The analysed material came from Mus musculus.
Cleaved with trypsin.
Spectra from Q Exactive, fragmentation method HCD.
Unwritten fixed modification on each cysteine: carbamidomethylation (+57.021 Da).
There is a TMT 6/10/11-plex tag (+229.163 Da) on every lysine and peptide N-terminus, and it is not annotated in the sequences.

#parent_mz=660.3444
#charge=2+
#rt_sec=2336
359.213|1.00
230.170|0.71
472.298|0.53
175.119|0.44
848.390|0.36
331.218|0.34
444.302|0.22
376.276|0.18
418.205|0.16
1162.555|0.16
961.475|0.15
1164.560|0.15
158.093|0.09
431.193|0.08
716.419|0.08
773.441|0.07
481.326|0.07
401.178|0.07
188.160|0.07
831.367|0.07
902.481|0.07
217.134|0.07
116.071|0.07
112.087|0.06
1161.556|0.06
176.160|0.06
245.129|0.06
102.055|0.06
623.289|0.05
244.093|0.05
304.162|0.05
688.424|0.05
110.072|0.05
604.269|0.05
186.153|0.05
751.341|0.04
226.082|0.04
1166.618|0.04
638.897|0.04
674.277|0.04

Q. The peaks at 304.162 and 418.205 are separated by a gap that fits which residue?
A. Gap of 114.043 observed, consistent with residue mass 114.043 for asparagine (N).

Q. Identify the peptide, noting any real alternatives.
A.
1. EIPFGENER	99%

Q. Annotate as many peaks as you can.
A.
359.213	b1
230.170	whole tag
472.298	b2
175.119	y1
848.390	y7
331.218	a1
444.302	a2
418.205	y3
961.475	y8
158.093	y1-NH3
431.193	int. PFGE
716.419	b4
773.441	b5
401.178	y3-NH3
831.367	y7-NH3
902.481	b6
217.134	int. PF-CO
112.087	Imm-R-NH3
245.129	int. PF
102.055	Imm-E
244.093	int. EN
304.162	y2
688.424	a4
604.269	y5
751.341	y6
226.082	int. EN-H2O
674.277	int. PFGENE

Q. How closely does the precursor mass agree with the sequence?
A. Using the theoretical m/z of 660.3433, one obtains an error of +1.7 ppm.